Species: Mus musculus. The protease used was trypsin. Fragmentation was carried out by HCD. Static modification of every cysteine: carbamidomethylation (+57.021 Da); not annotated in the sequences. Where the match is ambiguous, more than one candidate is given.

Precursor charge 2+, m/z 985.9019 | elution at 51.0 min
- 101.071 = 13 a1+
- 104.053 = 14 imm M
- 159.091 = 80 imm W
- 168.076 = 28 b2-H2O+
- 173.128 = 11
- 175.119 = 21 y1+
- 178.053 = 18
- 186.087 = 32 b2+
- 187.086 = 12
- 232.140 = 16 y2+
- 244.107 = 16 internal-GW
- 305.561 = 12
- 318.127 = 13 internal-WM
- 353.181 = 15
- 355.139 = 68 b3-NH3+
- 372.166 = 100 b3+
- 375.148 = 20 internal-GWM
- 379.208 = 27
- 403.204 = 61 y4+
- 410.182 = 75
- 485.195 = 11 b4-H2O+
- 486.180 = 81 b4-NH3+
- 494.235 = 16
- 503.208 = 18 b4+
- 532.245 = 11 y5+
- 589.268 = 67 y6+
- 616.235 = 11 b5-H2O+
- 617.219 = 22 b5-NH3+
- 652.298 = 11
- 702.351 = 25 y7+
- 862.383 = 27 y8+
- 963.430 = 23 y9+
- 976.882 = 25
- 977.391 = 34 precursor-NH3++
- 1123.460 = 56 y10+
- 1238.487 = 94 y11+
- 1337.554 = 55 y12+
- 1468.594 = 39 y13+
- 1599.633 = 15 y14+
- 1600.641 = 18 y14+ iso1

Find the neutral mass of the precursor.
1969.789 Da [(m/z − 1.00728) × 2].

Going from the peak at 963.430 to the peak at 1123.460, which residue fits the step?
Observed difference: 160.030. Matching residue: cysteine (C) with carbamidomethylation. Residue mass: 160.031.

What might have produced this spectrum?
QGWMMVDCTCLGEGNGR 99%